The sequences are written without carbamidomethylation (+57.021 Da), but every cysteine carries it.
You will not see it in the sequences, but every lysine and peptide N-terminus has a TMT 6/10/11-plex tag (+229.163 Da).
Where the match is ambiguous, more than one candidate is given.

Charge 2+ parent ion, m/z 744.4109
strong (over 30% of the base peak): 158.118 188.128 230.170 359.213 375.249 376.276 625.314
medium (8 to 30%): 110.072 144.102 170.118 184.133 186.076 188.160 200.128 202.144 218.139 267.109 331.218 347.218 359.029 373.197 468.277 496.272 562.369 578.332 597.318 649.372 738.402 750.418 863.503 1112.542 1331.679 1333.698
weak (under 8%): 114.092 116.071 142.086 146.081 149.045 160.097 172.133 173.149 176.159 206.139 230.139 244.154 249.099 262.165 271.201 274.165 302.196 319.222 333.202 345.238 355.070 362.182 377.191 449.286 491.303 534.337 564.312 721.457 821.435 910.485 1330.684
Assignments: 376.28 is y1, 491.30 is y2, 578.33 is y3, 649.37 is y4, 750.42 is y5, 863.50 is y6, 359.21 is b1, 496.27 is b2, 625.31 is b3, 738.40 is b4, 910.49 is b6, 1112.54 is b8, 821.44 is b5-H2O, 331.22 is a1, 468.28 is a2, 597.32 is a3, 110.07 is imm(H), 230.17 is whole tag
Suggested sequence: EHELTASDK
Probability correct: 99%
Molecular formula: C58[13C]8H108N14[15N]2O22
Theoretical neutral mass: 1486.8033 Da
Mass error: +2.6 ppm
Matched intensity: 44%
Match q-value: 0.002
Cleavage: one end was not made by the enzyme

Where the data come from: The sample was sourced from Mus musculus. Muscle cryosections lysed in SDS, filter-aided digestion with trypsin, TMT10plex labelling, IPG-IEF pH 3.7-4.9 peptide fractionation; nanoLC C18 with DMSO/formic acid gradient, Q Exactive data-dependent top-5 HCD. Experimental condition: strain: C57BL/6 background; material: tibialis anterior muscle; health: mixed: healthy and Duchenne muscular dystrophy models; multiplexed genotypes: wild type, mdx, mdx52 (3 mice each); fraction: IEF fraction 53. Protein cleavage by trypsin. Instrument used: Q Exactive. Fragmentation used: HCD.